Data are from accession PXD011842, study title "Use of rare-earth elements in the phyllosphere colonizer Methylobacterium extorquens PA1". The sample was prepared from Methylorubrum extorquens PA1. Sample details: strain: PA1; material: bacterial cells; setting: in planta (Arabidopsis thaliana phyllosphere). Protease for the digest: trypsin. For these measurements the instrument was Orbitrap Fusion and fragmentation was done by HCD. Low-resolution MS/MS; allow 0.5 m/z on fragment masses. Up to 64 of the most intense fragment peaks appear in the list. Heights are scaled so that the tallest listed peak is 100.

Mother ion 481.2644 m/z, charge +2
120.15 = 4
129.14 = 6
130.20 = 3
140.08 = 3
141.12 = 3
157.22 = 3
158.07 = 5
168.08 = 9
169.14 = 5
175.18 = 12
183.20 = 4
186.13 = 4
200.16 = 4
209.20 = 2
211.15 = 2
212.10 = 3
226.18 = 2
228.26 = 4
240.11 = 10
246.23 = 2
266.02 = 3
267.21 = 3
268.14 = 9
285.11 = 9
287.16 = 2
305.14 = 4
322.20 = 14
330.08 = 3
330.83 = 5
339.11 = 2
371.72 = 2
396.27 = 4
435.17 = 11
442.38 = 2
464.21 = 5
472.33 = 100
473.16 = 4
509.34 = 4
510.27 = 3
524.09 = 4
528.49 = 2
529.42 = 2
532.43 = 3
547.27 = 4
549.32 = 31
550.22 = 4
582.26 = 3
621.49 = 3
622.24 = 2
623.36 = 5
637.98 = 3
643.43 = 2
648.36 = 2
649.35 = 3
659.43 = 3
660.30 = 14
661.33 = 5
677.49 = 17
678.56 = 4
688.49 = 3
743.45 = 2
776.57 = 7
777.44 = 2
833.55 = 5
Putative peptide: QGVQNLFR [secure, 99%]
Mods: none | Formula: C42H68N14O12 | Calculated monoisotopic mass: 960.5141 Da | Backbone bonds with an ion: 7 of 7 | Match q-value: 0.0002 | Order taken from the database: none
Annotation: imm. F = 120.15, y1-18 = 157.22, b2-18 = 168.08, y1 = 175.18, b2 = 186.13, b3-18 = 267.21, b3-17 = 268.14, b3 = 285.11, y2 = 322.20, b4-17 = 396.27, y3 = 435.17, parent-18^2 = 472.33, b5-18 = 509.34, y4 = 549.32, y4+i = 550.22, b6-17 = 623.36, y5-17 = 660.30, y5-17+i = 661.33, y5 = 677.49, y5+i = 678.56, y6 = 776.57, y6+i = 777.44, y7 = 833.55